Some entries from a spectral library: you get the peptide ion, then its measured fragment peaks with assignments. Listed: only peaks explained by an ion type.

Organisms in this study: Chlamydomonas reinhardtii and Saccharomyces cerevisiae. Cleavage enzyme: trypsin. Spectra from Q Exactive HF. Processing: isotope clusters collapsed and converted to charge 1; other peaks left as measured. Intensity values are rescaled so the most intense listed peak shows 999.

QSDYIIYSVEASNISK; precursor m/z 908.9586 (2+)
129.102 = 162 "y(1)-H2O"
130.086 = 46 "y(1)-NH3"
136.076 = 549 "imm. Y"
147.113 = 127 "y(1)"
173.129 = 79 "int IS-CO"
183.113 = 54 "int IS-H2O"
188.104 = 70 "a(2)"
198.088 = 77 "b(2)-H2O"
199.071 = 74 "b(2)-NH3"
201.124 = 61 "int IS"
216.098 = 172 "b(2)"
223.108 = 61 "int YS-CO"
228.134 = 45 "int NI"
234.145 = 148 "y(2)"
251.103 = 190 "int YS"
279.097 = 46 "int DY"
313.115 = 194 "b(3)-H2O"
315.169 = 37 "int SNI"
331.124 = 239 "b(3)"
347.228 = 48 "y(3)"
366.130 = 179 "int SDY"
392.182 = 37 "int DYI"
461.269 = 97 "y(4)"
466.190 = 95 "a(4)"
476.182 = 160 "b(4)-H2O"
477.162 = 357 "b(4)-NH3"
494.188 = 304 "b(4)"
548.305 = 161 "y(5)"
579.276 = 101 "a(5)"
589.262 = 153 "b(5)-H2O"
590.246 = 227 "b(5)-NH3"
607.273 = 145 "b(5)"
619.341 = 213 "y(6)"
702.348 = 106 "b(6)-H2O"
703.327 = 108 "b(6)-NH3"
748.379 = 226 "y(7)"
847.445 = 698 "y(8)"
899.934 = 67 "parent-H2O++"
934.485 = 539 "y(9)"
1097.544 = 999 "y(10)"
1210.633 = 873 "y(11)"
1323.702 = 206 "y(12)"
1601.788 = 107 "y(14)"
Confidence: probable, 90%

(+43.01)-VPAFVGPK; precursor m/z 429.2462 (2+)
115.087 = 206 "a(1)"
120.081 = 181 "imm. F"
129.103 = 323 "y(1)-H2O"
130.087 = 68 "y(1)-NH3"
143.082 = 57 "b(1)"
147.113 = 159 "y(1)"
240.134 = 51 "b(2)"
283.176 = 40 "a(3)"
301.185 = 94 "y(3)"
304.163 = 46 "int FVG"
400.256 = 48 "y(4)"
547.324 = 153 "y(5)"
618.360 = 271 "y(6)"
715.414 = 999 "y(7)"
Confidence: probable, 85%

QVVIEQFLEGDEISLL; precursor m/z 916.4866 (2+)
200.140 = 378 "a(2)"
210.125 = 96 "b(2)-H2O"
227.177 = 86 "y(2)-H2O"
228.134 = 584 "b(2)"
245.187 = 462 "y(2)"
284.088 = 201 "int EGD-H2O"
302.098 = 543 "int EGD"
309.193 = 197 "b(3)-H2O"
310.175 = 163 "b(3)-NH3"
327.203 = 592 "b(3)"
332.218 = 112 "y(3)"
342.203 = 122 "int VIE"
371.192 = 352 "int IEQ"
390.203 = 114 "int FLE"
415.183 = 261 "int LEGD"
423.260 = 297 "b(4)-NH3"
431.142 = 206 "int EGDE"
440.285 = 313 "b(4)"
470.260 = 255 "int VIEQ"
518.258 = 252 "int IEQF"
551.319 = 132 "b(5)-H2O"
552.305 = 198 "b(5)-NH3"
569.328 = 422 "b(5)"
679.378 = 155 "b(6)-H2O"
680.366 = 359 "b(6)-NH3"
697.387 = 612 "b(6)"
826.448 = 177 "b(7)-H2O"
827.434 = 750 "b(7)-NH3"
844.456 = 999 "b(7)"
940.522 = 253 "b(8)-NH3"
957.538 = 743 "b(8)"
1068.566 = 219 "b(9)-H2O"
1086.583 = 455 "b(9)"
1240.615 = 152 "b(11)-H2O"
1258.635 = 103 "b(11)"
1387.678 = 277 "b(12)"
Confidence: confident, 99%

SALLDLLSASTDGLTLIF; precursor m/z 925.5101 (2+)
159.077 = 213 "b(2)"
166.087 = 98 "y(1)"
254.151 = 242 "b(3)-H2O"
272.160 = 999 "b(3)"
279.171 = 659 "y(2)"
342.203 = 423 "int LLD"
357.248 = 85 "a(4)"
367.234 = 153 "b(4)-H2O"
385.245 = 359 "b(4)"
387.187 = 218 "int TDGL"
413.241 = 73 "int ALLD"
455.283 = 131 "int LLDL"
472.278 = 125 "a(5)"
482.262 = 860 "b(5)-H2O"
500.273 = 897 "b(5)"
585.358 = 207 "a(6)"
595.347 = 585 "b(6)-H2O"
613.355 = 878 "b(6)"
698.444 = 88 "a(7)"
708.419 = 176 "b(7)-H2O"
726.438 = 504 "b(7)"
795.462 = 101 "b(8)-H2O"
813.461 = 179 "b(8)"
866.496 = 263 "b(9)-H2O"
1169.620 = 78 "b(12)-H2O"
1187.614 = 74 "b(12)"
1226.635 = 112 "b(13)-H2O"
1244.631 = 152 "b(13)"
1440.753 = 181 "b(15)-H2O"
Confidence: confident, 99%

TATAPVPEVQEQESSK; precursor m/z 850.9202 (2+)
129.102 = 37 "y(1)-H2O"
145.097 = 52 "a(2)"
147.113 = 29 "y(1)"
155.082 = 23 "b(2)-H2O"
173.092 = 113 "b(2)"
256.129 = 211 "b(3)-H2O"
268.167 = 15 "int APV"
270.145 = 24 "int TAP"
274.139 = 92 "b(3)"
326.172 = 21 "int VPE"
327.167 = 151 "b(4)-H2O"
341.181 = 24 "int ATAP"
345.177 = 41 "b(4)"
424.220 = 16 "b(5)-H2O"
442.230 = 25 "b(5)"
523.289 = 40 "b(6)-H2O"
578.277 = 25 "y(5)"
583.274 = 18 "int PEVQE"
707.322 = 30 "y(6)"
835.382 = 50 "y(7)"
934.449 = 66 "y(8)"
1142.538 = 16 "y(10)-H2O"
1143.519 = 13 "y(10)-NH3"
1160.542 = 999 "y(10)"
1259.620 = 22 "y(11)"
1356.664 = 460 "y(12)"
Confidence: confident, 99%